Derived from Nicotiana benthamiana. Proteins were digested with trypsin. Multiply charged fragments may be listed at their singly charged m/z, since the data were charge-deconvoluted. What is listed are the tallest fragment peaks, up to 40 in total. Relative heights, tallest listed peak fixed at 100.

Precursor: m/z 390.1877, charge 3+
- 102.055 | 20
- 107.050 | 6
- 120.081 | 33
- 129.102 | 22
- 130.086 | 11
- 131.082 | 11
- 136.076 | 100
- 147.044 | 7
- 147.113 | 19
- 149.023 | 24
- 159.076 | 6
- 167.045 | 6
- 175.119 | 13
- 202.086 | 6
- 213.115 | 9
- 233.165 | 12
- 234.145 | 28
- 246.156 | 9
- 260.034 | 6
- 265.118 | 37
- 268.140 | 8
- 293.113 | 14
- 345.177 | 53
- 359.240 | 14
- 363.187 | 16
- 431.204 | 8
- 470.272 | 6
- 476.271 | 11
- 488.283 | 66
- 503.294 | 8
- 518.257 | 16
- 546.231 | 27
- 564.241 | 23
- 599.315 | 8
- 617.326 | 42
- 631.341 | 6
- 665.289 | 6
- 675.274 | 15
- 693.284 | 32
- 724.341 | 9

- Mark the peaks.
  136.076 is imm. Y, 345.177 is y3-H2O, 693.284 is b5, 234.145 is y2, 546.231 is b4-H2O, 564.241 is b4, 129.102 is y1-H2O, 102.055 is a1, 147.113 is y1, 363.187 is y3, 675.274 is b5-H2O, 476.271 is y4, 130.086 is y1-NH3, 431.204 is b3-H2O, 268.140 is b2-H2O, 665.289 is a5

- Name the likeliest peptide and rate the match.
  ERYDEIESK
How sure: 0.99